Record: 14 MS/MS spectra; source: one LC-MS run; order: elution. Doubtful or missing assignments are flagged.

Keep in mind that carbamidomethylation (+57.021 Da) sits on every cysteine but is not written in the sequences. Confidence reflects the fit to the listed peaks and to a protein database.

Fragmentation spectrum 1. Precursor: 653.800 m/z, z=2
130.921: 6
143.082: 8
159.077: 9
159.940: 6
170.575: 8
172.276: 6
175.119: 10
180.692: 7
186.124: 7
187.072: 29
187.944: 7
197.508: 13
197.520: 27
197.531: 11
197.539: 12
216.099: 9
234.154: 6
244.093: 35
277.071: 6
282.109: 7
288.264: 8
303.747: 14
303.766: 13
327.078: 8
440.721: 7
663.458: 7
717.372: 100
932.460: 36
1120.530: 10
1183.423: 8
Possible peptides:
1) GEGMSQPATICR: 90%
Mods: only the fixed ones; Species: Equus caballus; Neutral mass: 1305.585 Da; Residues whose order the peaks leave open: G1-E2, S5-Q6, P7-C11
What each peak is: 159.077: a2 | 175.119: y1 | 187.072: b2 | 216.099: a3 | 244.093: b3 | 717.372: y6 | 932.460: y8 | 1120.530: y10

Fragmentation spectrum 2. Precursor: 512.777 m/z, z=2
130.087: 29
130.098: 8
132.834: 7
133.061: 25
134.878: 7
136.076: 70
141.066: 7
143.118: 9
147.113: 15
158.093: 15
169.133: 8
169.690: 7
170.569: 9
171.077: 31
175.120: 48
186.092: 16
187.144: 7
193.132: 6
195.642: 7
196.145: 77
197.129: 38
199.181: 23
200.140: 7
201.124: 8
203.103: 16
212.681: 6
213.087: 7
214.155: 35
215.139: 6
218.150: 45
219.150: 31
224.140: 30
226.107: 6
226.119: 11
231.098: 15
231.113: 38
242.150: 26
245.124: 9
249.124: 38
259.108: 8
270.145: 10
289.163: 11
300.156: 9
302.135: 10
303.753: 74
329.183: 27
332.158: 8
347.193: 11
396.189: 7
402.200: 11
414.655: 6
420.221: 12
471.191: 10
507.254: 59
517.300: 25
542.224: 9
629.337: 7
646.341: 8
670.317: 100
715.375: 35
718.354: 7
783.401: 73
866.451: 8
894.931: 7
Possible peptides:
1) LQHERWR: 35%
2) other: 65%
Neutral mass: 1023.539 Da
What each peak is: 158.093: y1-NH3 | 175.120: y1 | 214.155: a2 | 224.140: b2-H2O | 242.150: b2 | 517.300: y3 | 646.341: y4 | 783.401: y5

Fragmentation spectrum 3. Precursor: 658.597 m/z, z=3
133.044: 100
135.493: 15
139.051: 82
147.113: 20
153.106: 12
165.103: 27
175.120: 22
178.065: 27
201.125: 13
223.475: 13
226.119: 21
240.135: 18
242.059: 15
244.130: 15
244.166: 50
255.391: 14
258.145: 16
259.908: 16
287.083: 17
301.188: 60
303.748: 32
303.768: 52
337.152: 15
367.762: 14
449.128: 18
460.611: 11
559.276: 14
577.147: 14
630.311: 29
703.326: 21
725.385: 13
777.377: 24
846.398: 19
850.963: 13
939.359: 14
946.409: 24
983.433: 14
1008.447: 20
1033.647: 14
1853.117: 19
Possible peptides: unassigned
Neutral mass: 1972.769 Da

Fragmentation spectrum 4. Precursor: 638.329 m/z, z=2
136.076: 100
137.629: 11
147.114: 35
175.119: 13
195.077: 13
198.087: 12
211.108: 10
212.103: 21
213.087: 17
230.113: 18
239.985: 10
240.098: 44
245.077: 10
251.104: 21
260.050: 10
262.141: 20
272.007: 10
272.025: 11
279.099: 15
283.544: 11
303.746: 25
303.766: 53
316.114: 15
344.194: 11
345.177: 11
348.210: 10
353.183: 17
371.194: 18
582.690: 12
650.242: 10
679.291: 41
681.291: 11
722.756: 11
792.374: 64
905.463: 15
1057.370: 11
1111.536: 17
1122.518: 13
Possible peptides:
1) QELILSNSEDK: 90%
Mods: none; Species: Equus caballus; Neutral mass: 1274.643 Da; Residues whose order the peaks leave open: Q1-L3, S6-E9
What each peak is: 147.114: y1 | 230.113: a2 | 240.098: b2-H2O | 262.141: y2 | 353.183: b3-H2O | 371.194: b3 | 679.291: y6 | 792.374: y7 | 905.463: y8 | 1111.536: b10-H2O

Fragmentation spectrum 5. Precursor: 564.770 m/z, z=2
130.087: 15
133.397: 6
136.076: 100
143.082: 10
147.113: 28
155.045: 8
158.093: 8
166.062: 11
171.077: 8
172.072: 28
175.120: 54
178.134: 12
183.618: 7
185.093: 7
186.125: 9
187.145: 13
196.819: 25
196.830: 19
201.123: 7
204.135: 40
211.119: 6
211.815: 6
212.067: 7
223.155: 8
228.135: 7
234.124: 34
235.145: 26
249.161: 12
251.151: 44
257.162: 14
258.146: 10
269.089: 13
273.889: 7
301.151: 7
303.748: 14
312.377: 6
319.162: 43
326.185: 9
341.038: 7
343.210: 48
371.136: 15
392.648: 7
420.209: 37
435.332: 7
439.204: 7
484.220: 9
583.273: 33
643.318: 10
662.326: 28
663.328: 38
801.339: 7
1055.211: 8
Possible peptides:
1) HLQDASGTDGK: 80%
2) other: 20%
Neutral mass: 1127.525 Da
What each peak is: 130.087: y1-NH3 | 147.113: y1 | 186.125: y2-H2O | 204.135: y2 | 223.155: a2 | 251.151: b2 | 301.151: y3-H2O | 319.162: y3 | 420.209: y4

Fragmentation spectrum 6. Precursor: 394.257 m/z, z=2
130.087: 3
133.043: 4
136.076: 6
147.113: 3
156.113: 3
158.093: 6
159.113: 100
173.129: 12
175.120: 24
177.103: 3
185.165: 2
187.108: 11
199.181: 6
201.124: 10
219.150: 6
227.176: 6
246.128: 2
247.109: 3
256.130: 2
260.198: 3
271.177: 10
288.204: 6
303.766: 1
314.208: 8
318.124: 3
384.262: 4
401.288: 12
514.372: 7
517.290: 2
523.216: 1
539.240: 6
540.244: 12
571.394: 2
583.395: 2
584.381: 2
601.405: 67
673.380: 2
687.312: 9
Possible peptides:
1) SVSLLIR: 90%
Mods: none; Neutral mass: 786.499 Da; Residues whose order the peaks leave open: S1-V2
What each peak is: 158.093: y1-NH3 | 159.113: a2 | 173.129: int SL-CO | 175.120: y1 | 187.108: b2 | 199.181: int LL-CO | 201.124: int SL | 227.176: int LL | 256.130: b3-H2O | 271.177: y2-NH3 | 288.204: y2 | 314.208: int SLL | 384.262: y3-NH3 | 401.288: y3 | 514.372: y4 | 583.395: y5-H2O | 584.381: y5-NH3 | 601.405: y5

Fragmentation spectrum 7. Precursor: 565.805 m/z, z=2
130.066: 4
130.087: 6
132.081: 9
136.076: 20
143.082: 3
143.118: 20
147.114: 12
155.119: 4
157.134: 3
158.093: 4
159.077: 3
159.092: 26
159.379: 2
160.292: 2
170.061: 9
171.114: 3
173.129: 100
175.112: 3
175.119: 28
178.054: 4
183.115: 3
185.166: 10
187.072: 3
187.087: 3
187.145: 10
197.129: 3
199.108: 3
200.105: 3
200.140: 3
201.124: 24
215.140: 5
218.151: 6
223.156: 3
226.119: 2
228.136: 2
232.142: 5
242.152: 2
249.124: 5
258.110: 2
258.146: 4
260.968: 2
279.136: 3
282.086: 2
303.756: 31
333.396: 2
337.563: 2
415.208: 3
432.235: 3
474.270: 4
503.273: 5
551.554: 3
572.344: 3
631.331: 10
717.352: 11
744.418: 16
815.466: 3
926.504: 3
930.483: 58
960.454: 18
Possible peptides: none found
Neutral mass: 1129.595 Da

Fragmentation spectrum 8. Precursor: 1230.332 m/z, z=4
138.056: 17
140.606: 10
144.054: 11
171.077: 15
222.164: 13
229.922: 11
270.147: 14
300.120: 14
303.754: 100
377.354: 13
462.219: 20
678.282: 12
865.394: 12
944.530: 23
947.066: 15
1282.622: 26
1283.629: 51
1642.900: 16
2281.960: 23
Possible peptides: unknown
Neutral mass: 4917.299 Da

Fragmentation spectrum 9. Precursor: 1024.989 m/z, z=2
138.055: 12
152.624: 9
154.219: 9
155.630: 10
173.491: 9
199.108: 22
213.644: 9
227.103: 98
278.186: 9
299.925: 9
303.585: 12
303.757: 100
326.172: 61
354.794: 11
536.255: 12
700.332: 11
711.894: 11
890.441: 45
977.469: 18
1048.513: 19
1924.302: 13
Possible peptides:
1) PEVVDTCSLASPASVCQTK: 90%
Mods: only the fixed ones; Species: Equus caballus; Neutral mass: 2047.963 Da; Residues whose order the peaks leave open: P1-E2, V4-L9, P12-V15, C16-K19
What each peak is: 199.108: a2 | 227.103: b2 | 326.172: b3 | 536.255: y4 | 890.441: y8 | 977.469: y9 | 1048.513: y10

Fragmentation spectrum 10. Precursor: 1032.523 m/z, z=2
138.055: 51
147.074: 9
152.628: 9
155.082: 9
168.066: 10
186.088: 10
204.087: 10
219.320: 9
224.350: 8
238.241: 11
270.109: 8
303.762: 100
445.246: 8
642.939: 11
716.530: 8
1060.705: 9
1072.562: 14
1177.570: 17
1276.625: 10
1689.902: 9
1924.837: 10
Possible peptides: no peptide assigned
Neutral mass: 2063.031 Da

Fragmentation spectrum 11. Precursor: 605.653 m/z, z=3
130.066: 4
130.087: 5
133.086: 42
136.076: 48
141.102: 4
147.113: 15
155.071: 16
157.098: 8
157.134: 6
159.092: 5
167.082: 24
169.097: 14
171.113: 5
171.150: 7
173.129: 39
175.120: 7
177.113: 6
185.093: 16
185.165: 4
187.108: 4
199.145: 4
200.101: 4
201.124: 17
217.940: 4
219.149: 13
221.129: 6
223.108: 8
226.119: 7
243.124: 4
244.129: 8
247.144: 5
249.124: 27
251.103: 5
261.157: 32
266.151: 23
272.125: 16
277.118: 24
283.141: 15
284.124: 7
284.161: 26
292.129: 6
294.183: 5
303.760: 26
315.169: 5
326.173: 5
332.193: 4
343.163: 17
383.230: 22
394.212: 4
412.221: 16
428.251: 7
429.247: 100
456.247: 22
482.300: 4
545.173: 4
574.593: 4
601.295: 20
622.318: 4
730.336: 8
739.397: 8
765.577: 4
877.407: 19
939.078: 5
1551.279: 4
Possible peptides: no confident match
Neutral mass: 1813.937 Da

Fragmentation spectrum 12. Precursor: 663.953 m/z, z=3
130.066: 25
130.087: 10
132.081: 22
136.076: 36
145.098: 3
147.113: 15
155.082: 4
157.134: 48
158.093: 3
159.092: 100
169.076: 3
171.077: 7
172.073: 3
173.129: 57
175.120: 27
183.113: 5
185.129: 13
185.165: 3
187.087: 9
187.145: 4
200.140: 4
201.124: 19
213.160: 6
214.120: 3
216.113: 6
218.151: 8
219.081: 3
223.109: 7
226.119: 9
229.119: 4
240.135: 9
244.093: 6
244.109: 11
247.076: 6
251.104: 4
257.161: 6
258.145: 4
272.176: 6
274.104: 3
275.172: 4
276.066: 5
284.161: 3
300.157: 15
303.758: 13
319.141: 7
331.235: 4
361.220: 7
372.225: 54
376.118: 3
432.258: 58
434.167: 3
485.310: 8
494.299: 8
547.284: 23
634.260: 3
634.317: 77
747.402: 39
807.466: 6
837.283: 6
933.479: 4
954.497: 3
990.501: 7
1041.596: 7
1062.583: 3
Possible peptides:
1) NGFDQCDYGWLSDASVR: 99%
Mods: only the fixed ones; Species: Equus caballus; Neutral mass: 1988.837 Da; Residues whose order the peaks leave open: N1-G2, Q5-D7, S15-V16
What each peak is: 136.076: imm. Y | 158.093: y1-NH3 | 159.092: imm. W | 172.073: b2 | 173.129: int LS-CO | 175.120: y1 | 183.113: int LS-H2O | 201.124: int LS | 216.113: int GW-CO | 240.135: int ASV-H2O | 244.093: int DQ | 244.109: int GW | 257.161: y2-NH3 | 258.145: int ASV | 274.104: int SDA | 276.066: int CD | 319.141: b3 | 361.220: y3 | 432.258: y4 | 434.167: b4 | 547.284: y5 | 634.317: y6 | 747.402: y7 | 837.283: b7 | 933.479: y8 | 990.501: y9
Probably co-isolated: ALDMEDFKTEVNILPGAK (3+, m/z 664.35): 147.113: y1 | 185.129: b2 | 218.151: y2 | 275.172: y3 | 300.157: b3 | 372.225: y4 | 485.310: y5 | 1041.596: y10

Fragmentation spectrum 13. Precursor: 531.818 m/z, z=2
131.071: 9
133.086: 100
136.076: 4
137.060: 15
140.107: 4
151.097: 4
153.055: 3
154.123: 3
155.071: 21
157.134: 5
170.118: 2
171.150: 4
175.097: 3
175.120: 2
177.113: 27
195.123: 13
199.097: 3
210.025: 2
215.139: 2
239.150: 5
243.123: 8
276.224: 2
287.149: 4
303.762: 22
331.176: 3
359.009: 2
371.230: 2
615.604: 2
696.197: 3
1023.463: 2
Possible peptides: not identified
Neutral mass: 1061.621 Da

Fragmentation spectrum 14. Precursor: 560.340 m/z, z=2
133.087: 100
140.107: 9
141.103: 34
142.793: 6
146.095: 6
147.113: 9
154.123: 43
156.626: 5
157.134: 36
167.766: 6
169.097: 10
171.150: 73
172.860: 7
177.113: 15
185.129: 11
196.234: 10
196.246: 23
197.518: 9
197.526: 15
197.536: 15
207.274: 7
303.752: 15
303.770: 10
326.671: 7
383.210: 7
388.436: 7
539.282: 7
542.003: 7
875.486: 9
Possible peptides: no peptide assigned
Neutral mass: 1118.665 Da

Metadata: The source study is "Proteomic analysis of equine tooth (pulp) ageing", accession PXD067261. Taxonomy: Equus caballus. Experimental condition: material: dental pulp of cheek tooth; extract: guanidine hydrochloride extract. Cleaved with trypsin. Spectrometer: Q Exactive HF.